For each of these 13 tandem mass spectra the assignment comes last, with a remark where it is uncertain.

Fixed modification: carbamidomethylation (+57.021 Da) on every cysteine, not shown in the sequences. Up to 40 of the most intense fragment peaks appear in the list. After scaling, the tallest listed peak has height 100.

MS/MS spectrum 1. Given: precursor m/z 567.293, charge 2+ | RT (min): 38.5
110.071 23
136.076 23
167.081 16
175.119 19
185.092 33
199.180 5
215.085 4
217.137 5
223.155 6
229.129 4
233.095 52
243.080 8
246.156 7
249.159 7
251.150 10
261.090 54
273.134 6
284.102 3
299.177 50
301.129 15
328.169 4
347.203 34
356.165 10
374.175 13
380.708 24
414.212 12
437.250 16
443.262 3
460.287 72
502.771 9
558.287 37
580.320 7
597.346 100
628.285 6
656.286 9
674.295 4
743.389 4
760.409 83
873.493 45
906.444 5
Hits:
- EMLYHLTAR (0.99)
Molecular formula: C50H80N14O14S | Calculated mass: 1132.5699 Da | Intensity explained: 90% | From protein: DNA repair protein XRCC2 (XRCC2, O43543) | Protein's organism: Homo sapiens
Fragment annotation:
175.119 → y1
246.156 → y2
347.203 → y3
460.287 → y4
597.346 → y5
299.177 → y5++
760.409 → y6
380.708 → y6++
873.493 → y7
437.250 → y7++
502.771 → y8++
261.090 → b2
374.175 → b3
674.295 → b5
229.129 → y2-NH3
443.262 → y4-NH3
580.320 → y5-NH3
743.389 → y6-NH3
243.080 → b2-H2O
356.165 → b3-H2O
656.286 → b5-H2O
233.095 → a2
558.287 → prec-H2O++
223.155 → internal HL-CO
251.150 → internal HL
273.134 → internal YH-CO
301.129 → internal YH
414.212 → internal LYH
110.071 → imm H
136.076 → imm Y

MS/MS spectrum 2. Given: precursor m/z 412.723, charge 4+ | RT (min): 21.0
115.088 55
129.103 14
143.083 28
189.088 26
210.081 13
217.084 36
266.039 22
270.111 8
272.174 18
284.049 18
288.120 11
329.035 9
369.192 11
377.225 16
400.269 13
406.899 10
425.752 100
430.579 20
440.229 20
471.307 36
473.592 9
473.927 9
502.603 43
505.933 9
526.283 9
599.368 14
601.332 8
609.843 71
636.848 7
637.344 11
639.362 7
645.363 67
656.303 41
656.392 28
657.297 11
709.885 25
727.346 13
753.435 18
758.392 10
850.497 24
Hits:
- AASEAPRDPPGQAKPR (0.99)
Molecular formula: C69H114N24O23 | Calculated mass: 1646.8489 Da | Intensity explained: 80% | From protein: Active regulator of SIRT1 (RPS19BP1, Q86WX3) | Protein's organism: Homo sapiens
Fragment annotation:
272.174 → y2
400.269 → y3
471.307 → y4
599.368 → y5
656.392 → y6
377.225 → y7++
850.497 → y8
425.752 → y8++
609.843 → y11++
406.899 → y11+++
645.363 → y12++
430.579 → y12+++
709.885 → y13++
473.592 → y13+++
502.603 → y14+++
526.283 → y15+++
143.083 → b2
639.362 → y6-NH3
601.332 → y11-NH3++
636.848 → y12-NH3++
115.088 → a2
189.088 → internal SE-CO
217.084 → internal SE
270.111 → internal ASE-H2O
288.120 → internal ASE
369.192 → internal PRD
440.229 → internal APRD
473.927 → y13+++ M+1

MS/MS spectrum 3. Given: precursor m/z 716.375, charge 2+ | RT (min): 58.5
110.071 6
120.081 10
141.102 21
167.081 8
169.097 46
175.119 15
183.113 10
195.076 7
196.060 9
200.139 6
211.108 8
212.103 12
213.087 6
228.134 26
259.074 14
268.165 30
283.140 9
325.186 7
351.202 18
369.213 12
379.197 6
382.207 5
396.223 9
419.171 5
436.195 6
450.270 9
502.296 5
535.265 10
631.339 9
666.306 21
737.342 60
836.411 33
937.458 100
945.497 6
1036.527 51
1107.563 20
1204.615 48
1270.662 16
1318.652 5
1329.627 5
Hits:
- INPAVTVAMVCTR (0.99)
Molecular formula: C60H106N18O18S2 | Calculated mass: 1430.7374 Da | Intensity explained: 80% | From protein: Aquaporin-4 (AQP4, P55087) | Protein's organism: Homo sapiens
Fragment annotation:
175.119 → y1
436.195 → y3
535.265 → y4
666.306 → y5
737.342 → y6
836.411 → y7
937.458 → y8
1036.527 → y9
1107.563 → y10
1204.615 → y11
1318.652 → y12
228.134 → b2
325.186 → b3
396.223 → b4
419.171 → y3-NH3
211.108 → b2-NH3
379.197 → b4-NH3
200.139 → a2
141.102 → internal PA-CO
169.097 → internal PA
212.103 → internal NP
268.165 → internal PAV
283.140 → internal NPA
369.213 → internal PAVT
382.207 → internal NPAV

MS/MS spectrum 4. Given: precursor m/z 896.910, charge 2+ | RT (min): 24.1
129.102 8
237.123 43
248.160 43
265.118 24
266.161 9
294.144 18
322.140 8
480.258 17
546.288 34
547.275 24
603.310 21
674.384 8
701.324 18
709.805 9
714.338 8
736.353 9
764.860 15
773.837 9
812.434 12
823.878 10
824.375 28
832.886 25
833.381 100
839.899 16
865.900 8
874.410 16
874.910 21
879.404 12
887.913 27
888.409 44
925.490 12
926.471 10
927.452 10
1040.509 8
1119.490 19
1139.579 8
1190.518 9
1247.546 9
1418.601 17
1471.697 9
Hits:
- QTYTCNVN[+0.9840]HKPSNTK (0.55)
- QTYTCN[+0.9840]VNHKPSNTK (0.30)
- other (0.15)
From protein: Immunoglobulin heavy constant gamma 3 (IGHG3, P01860) | Protein's organism: Homo sapiens
Fragment annotation (first sequence):
248.160 → y2
546.288 → y5
674.384 → y6
926.471 → y8
1139.579 → y10
832.886 → y14++
1247.546 → b10
129.102 → y1-H2O
824.375 → y14-NH3++
887.913 → prec-H2O++
888.409 → prec-NH3++
480.258 → internal VN[+0.9840]HK

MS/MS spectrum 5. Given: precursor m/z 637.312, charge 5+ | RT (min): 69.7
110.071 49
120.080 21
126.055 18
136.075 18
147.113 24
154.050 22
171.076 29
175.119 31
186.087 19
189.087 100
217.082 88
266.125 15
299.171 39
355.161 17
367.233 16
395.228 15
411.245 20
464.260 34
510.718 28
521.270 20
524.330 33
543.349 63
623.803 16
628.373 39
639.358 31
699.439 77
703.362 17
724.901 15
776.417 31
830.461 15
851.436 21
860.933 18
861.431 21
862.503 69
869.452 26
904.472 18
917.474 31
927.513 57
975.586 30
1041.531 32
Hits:
- SEADASHCIHQILESVNHIHQHDIVHR (0.90)
Molecular formula: C134H208N46O43S | Calculated mass: 3181.5224 Da | Intensity explained: 46% | From protein: Calcium/calmodulin-dependent protein kinase type II subunit gamma (CAMK2G, Q13555) | Protein's organism: Homo sapiens
Fragment annotation:
175.119 → y1
411.245 → y3
524.330 → y4
639.358 → y5
776.417 → y6
904.472 → y7
1041.531 → y8
521.270 → y8++
703.362 → y11++
860.933 → y14++
917.474 → y15++
217.082 → b2
189.087 → a2
266.125 → internal HQ
464.260 → internal VNHI
110.071 → imm H
861.431 → y14++ M+1

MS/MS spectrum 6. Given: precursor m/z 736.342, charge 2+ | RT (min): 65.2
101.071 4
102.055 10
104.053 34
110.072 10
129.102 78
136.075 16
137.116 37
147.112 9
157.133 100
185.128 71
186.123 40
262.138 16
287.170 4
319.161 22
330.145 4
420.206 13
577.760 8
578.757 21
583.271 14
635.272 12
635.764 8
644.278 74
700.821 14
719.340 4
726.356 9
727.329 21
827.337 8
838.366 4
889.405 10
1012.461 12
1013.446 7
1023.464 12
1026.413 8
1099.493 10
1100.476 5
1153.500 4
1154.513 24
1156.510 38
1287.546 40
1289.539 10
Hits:
- AIMGSGKEDYTGKD (0.99)
Molecular formula: C61H98N16O24S | Calculated mass: 1470.6661 Da | Intensity explained: 72% | From protein: Spermine synthase (SMS, P52788) | Protein's organism: Homo sapiens
Fragment annotation:
262.138 → y2
319.161 → y3
420.206 → y4
583.271 → y5
827.337 → y7
1012.461 → y9
1099.493 → y10
1156.510 → y11
578.757 → y11++
1287.546 → y12
644.278 → y12++
700.821 → y13++
185.128 → b2
889.405 → b9
1153.500 → b11
635.272 → y12-H2O++
635.764 → y12-NH3++
157.133 → a2
727.329 → prec-H2O++
186.123 → internal GK
287.170 → internal TGK
102.055 → imm E
104.053 → imm M
136.075 → imm Y

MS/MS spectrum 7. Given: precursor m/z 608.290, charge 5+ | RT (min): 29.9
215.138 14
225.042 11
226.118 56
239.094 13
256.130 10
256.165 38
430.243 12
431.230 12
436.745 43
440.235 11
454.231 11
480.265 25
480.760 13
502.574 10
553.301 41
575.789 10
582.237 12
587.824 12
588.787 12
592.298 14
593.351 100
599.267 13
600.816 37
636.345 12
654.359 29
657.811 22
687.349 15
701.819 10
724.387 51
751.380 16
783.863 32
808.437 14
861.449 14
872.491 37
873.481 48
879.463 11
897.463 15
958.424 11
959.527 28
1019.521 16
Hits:
- DRAPLTATAPQ[+0.9840]LDDEEMYSAHMPAHLR (0.50)
- DRAPLTATAPQLDDEEMYSAHMPAHLR via the M+1 peak (0.35)
From protein: Marginal zone B- and B1-cell-specific protein (MZB1, Q8WU39) | Protein's organism: Homo sapiens
Fragment annotation (first sequence):
593.351 → y5
724.387 → y6
861.449 → y7
431.230 → y7++
1019.521 → y9
553.301 → b5
654.359 → b6
897.463 → b9
636.345 → b6-H2O
808.437 → b8-H2O
879.463 → b9-H2O
440.235 → b9-H2O++

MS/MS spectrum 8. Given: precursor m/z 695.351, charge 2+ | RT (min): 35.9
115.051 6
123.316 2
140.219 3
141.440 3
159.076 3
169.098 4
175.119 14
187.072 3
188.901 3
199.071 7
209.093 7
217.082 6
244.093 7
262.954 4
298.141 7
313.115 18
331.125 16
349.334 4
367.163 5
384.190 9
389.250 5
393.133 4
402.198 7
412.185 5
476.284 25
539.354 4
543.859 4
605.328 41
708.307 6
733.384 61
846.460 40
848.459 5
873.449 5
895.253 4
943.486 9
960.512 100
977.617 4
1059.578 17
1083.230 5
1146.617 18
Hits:
- GGESVNLQESTLR (0.99)
Molecular formula: C56H96N18O23 | Calculated mass: 1388.6896 Da | Intensity explained: 81% | From protein: DNA repair protein XRCC2 (XRCC2, O43543) | Protein's organism: Homo sapiens
Fragment annotation:
175.119 → y1
389.250 → y3
476.284 → y4
605.328 → y5
733.384 → y6
846.460 → y7
960.512 → y8
1059.578 → y9
1146.617 → y10
115.051 → b2
244.093 → b3
331.125 → b4
943.486 → y8-NH3
313.115 → b4-H2O
412.185 → b5-H2O
159.076 → internal GE-CO
187.072 → internal GE
199.071 → internal ES-H2O
217.082 → internal ES

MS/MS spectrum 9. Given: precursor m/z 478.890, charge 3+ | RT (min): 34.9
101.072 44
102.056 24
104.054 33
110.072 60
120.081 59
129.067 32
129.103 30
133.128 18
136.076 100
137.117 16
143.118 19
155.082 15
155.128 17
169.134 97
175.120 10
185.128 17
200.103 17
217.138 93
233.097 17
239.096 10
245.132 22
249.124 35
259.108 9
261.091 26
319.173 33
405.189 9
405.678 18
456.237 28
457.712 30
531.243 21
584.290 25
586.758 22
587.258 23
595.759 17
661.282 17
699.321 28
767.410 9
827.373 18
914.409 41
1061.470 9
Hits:
- IMEFSQDQHGSR (0.99)
Molecular formula: C59H91N19O21S | Calculated mass: 1433.6358 Da | Intensity explained: 62% | From protein: Pumilio homolog 1 (PUM1, Q14671) | Protein's organism: Homo sapiens
Fragment annotation:
175.120 → y1
319.173 → y3
456.237 → y4
584.290 → y5
699.321 → y6
827.373 → y7
914.409 → y8
457.712 → y8++
1061.470 → y9
531.243 → y9++
595.759 → y10++
661.282 → y11++
245.132 → b2
587.258 → b10++
405.189 → y7-H2O++
405.678 → y7-NH3++
586.758 → y10-H2O++
217.138 → a2
233.097 → internal ME-CO
261.091 → internal ME
101.072 → imm Q
102.056 → imm E
104.054 → imm M
110.072 → imm H
120.081 → imm F

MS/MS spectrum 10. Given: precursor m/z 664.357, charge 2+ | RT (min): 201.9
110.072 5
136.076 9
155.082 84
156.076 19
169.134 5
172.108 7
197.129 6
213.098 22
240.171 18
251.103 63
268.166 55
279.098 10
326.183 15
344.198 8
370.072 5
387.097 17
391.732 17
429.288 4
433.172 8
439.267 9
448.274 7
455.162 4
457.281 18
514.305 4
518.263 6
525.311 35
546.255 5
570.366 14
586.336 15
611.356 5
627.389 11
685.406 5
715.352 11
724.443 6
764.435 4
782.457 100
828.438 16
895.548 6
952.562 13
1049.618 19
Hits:
- DYPGLPVFLLGH (0.99)
Molecular formula: C65H94N14O16 | Calculated mass: 1326.6972 Da | Intensity explained: 86% | From protein: Monoglyceride lipase (MGLL, Q99685) | Protein's organism: Homo sapiens
Fragment annotation:
156.076 → y1
213.098 → y2
326.183 → y3
439.267 → y4
586.336 → y5
685.406 → y6
782.457 → y7
391.732 → y7++
895.548 → y8
448.274 → y8++
952.562 → y9
1049.618 → y10
525.311 → y10++
279.098 → b2
433.172 → b4
546.255 → b5
251.103 → a2
518.263 → a5
155.082 → internal PG
169.134 → internal PV-CO
197.129 → internal PV
268.166 → internal PGL
344.198 → internal PVF
457.281 → internal LPVF
570.366 → internal PVFLL
611.356 → internal PGLPVF
627.389 → internal PVFLLG
110.072 → imm H
136.076 → imm Y

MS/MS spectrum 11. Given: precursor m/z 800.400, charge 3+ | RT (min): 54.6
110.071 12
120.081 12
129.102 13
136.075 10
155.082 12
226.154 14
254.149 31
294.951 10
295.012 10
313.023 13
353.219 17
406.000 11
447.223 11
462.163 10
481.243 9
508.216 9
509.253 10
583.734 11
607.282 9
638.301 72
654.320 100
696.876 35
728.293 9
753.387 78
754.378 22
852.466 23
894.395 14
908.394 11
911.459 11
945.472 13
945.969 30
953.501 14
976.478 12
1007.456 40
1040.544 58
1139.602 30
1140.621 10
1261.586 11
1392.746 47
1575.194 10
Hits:
- MSENPSVYVPGVVSTVVPDSAHK (0.90)
Molecular formula: C105H167N27O35S | Calculated mass: 2398.1839 Da | Intensity explained: 65% | From protein: Splicing factor U2AF 65 kDa subunit (U2AF2, P26368) | Protein's organism: Homo sapiens
Fragment annotation:
654.320 → y6
753.387 → y7
852.466 → y8
953.501 → y9
1040.544 → y10
1139.602 → y11
1392.746 → y14
696.876 → y14++
462.163 → b4
908.394 → b8
1007.456 → b9
129.102 → y1-H2O
728.293 → b7-NH3
155.082 → internal PG
254.149 → internal VPG
353.219 → internal VPGV
447.223 → internal PSVY
508.216 → internal PDSAH
110.071 → imm H
136.075 → imm Y

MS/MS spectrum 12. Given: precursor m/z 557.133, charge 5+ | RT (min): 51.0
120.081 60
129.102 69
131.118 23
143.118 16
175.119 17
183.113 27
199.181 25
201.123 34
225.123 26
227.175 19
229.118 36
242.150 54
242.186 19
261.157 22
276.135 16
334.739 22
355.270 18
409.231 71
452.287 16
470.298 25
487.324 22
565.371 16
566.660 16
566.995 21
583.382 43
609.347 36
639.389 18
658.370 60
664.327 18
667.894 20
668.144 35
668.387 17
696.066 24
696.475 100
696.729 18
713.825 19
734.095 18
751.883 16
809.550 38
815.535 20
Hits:
- LDLKLIIFQQRQVNQESLKLLNK (0.90)
Molecular formula: C126H217N35O35 | Calculated mass: 2780.6276 Da | Intensity explained: 55% | From protein: Interferon epsilon (IFNE, Q86WN2) | Protein's organism: Homo sapiens
Fragment annotation:
261.157 → y2
487.324 → y4
815.535 → y7
566.660 → y14+++
609.347 → y15+++
658.370 → y16+++
696.066 → y17+++
229.118 → b2
470.298 → b4
583.382 → b5
809.550 → b7
129.102 → y1-H2O
452.287 → b4-H2O
565.371 → b5-H2O
201.123 → a2
199.181 → internal LI-CO
227.175 → internal LI
242.186 → internal LK
276.135 → internal FQ
355.270 → internal LKL
120.081 → imm F
566.995 → y14+++ M+1

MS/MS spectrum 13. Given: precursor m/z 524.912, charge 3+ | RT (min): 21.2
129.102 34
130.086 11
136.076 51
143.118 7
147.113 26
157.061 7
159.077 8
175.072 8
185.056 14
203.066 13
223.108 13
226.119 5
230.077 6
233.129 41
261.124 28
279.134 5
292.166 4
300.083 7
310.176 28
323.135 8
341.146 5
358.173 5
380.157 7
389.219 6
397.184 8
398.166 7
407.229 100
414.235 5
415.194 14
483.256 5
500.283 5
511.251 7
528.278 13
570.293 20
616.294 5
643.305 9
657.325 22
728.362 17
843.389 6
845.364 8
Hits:
- DNKGIDSDASYPYK (0.99)
Molecular formula: C68H101N17O26 | Calculated mass: 1571.7104 Da | Intensity explained: 88% | From protein: Cathepsin S (CTSS, P25774) | Protein's organism: Homo sapiens
Fragment annotation:
147.113 → y1
310.176 → y2
407.229 → y3
570.293 → y4
657.325 → y5
728.362 → y6
843.389 → y7
230.077 → b2
358.173 → b3
415.194 → b4
528.278 → b5
643.305 → b6
845.364 → b8
129.102 → y1-H2O
130.086 → y1-NH3
292.166 → y2-H2O
389.219 → y3-H2O
341.146 → b3-NH3
397.184 → b4-H2O
398.166 → b4-NH3
511.251 → b5-NH3
500.283 → a5
159.077 → internal AS
175.072 → internal DS-CO
185.056 → internal DS-H2O
203.066 → internal DS
233.129 → internal YP-CO
261.124 → internal YP
414.235 → internal KGID
136.076 → imm Y

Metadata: The sample was taken from Homo sapiens. The data were collected using HCD fragmentation.